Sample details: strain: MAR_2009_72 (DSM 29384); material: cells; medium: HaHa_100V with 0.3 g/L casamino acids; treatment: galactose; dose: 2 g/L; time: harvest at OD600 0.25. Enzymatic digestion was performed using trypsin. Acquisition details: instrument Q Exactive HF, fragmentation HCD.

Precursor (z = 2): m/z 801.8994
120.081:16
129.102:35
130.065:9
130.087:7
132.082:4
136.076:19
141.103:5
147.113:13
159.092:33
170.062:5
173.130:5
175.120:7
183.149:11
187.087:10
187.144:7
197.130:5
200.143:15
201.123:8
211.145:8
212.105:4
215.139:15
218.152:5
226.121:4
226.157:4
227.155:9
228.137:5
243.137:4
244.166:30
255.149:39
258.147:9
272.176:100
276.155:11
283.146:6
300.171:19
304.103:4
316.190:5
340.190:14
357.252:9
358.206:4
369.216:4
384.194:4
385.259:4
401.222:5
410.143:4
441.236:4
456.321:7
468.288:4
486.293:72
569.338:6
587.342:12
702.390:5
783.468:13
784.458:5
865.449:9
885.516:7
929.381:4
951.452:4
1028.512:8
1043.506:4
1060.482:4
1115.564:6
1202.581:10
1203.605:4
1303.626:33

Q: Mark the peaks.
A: 147.113 (y1 +K), 244.166 (y2 +P), 357.252 (y3 +L), 456.321 (y4 +V), 702.390 (y6 +MD), 865.449 (y7 +Y), 1028.512 (y8 +Y), 1115.564 (y9 +S), 1202.581 (y10 +S), 1303.626 (y11 +T), 300.171 (b2 +WI), 401.222 (b3 +T), 129.102 (y1-18), 130.087 (y1-17), 226.157 (y2-18), 272.176 (a2), 183.149 (int LP-28), 187.144 (int IT-28), 197.130 (int IT-18), 211.145 (int LP), 215.139 (int IT), 136.076 (imm. Y), 159.092 (imm. W)

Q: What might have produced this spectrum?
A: WITSSYYMDVLPK
Match probability: 0.99
Other candidates: none

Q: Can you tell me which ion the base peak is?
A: The peak at m/z 272.176 belongs to a2, i.e. the first 2 residues (WI), charge 1+, minus CO.